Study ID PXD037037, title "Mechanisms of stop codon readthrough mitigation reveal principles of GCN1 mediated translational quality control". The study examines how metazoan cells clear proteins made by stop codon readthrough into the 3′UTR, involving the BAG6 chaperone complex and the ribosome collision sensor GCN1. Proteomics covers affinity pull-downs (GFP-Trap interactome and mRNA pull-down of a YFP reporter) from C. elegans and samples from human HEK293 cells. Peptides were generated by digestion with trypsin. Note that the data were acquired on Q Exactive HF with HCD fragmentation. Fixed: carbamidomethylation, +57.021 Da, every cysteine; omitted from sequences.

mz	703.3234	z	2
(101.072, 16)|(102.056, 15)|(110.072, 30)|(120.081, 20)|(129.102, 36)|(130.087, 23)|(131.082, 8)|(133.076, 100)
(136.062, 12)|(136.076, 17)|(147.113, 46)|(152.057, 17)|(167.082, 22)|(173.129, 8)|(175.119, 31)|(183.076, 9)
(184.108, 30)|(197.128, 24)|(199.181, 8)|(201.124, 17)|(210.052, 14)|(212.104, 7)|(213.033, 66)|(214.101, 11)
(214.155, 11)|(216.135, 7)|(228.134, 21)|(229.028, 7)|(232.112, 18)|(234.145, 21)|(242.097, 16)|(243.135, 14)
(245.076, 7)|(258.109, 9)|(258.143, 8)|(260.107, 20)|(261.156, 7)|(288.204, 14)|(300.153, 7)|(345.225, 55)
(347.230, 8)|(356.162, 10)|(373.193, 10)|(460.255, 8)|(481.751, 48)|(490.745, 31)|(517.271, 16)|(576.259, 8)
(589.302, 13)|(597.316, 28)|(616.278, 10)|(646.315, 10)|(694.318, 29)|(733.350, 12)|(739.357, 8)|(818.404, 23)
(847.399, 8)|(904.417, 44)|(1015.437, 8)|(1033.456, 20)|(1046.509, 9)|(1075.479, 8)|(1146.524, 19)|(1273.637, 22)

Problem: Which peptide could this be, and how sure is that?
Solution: QMLEGNSEGN(+0.98)GLR
Confidence: 99%

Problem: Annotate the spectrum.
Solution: 345.225 is y3, 904.417 is y9, 175.119 is y1, 694.318 is p-H2O++, 1033.456 is y10, 260.107 is b2, 1146.524 is y11, 232.112 is a2, 101.072 is a1, 517.271 is y5, 242.097 is b2-H2O, 102.056 is imm. E, 288.204 is y2, 733.350 is y7, 356.162 is b3-NH3, 373.193 is b3, 646.315 is y6, 460.255 is y4, 847.399 is y8, 1015.437 is y10-H2O

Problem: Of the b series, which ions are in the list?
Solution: b2 and b3.

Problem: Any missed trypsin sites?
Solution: No site was missed.

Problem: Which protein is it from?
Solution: Intermediate filament protein ifa-2 (mua-6, O02365, Caenorhabditis elegans), residues 415 to 427.

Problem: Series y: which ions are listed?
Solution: y1, y2, y3, y4, y5, y6, y7, y8, y9, y10 and y11.